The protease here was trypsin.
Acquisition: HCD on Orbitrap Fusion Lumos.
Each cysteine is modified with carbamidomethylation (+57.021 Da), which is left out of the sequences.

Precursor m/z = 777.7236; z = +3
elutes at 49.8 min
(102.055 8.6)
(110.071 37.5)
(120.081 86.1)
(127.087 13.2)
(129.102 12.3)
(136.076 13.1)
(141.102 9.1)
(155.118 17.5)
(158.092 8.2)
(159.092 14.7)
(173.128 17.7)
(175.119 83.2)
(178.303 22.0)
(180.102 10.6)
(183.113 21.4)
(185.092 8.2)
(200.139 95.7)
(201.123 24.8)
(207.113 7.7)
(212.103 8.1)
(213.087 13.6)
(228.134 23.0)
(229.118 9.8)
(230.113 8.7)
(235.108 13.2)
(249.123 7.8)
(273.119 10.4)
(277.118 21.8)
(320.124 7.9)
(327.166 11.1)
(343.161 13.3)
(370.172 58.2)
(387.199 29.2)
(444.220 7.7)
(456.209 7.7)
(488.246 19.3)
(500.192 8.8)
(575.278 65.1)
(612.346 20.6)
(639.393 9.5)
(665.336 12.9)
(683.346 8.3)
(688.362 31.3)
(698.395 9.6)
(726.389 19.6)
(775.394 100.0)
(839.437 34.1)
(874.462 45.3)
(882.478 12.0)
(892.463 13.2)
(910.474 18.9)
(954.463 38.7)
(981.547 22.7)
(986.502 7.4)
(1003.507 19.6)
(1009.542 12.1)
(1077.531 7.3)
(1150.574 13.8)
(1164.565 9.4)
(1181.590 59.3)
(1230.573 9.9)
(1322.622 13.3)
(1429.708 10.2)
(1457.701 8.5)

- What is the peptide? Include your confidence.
  * NIDLRNPSVGDFEVSISTPDR, near certain, 99%

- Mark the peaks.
  102.055,E immonium
120.081,F immonium
158.092,y1-17
173.128,int(SI-28)
175.119,y1
183.113,int(SI-18)
185.092,int(PS)
200.139,a2
201.123,int(SI)
212.103,int(NP)
213.087,int(PD)
228.134,b2
229.118,int(ID)
249.123,int(FE-28)
273.119,y2-17
277.118,int(FE)
320.124,int(GDF)
343.161,b3
370.172,y3-17
387.199,y3
456.209,int(PSVGD)
488.246,y4
575.278,y5
612.346,b5
688.362,y6
698.395,a6
726.389,b6
775.394,y7
874.462,y8
882.478,a8
892.463,b8-18
910.474,b8
981.547,a9
1003.507,y9
1009.542,b9
1150.574,y10
1164.565,b11-17
1181.590,b11
1322.622,y12
1429.708,a13
1457.701,b13

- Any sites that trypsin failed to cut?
  1 altogether: after R5.

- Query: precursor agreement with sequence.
  We calculate m/z 777.7240, so the error is -0.5 ppm.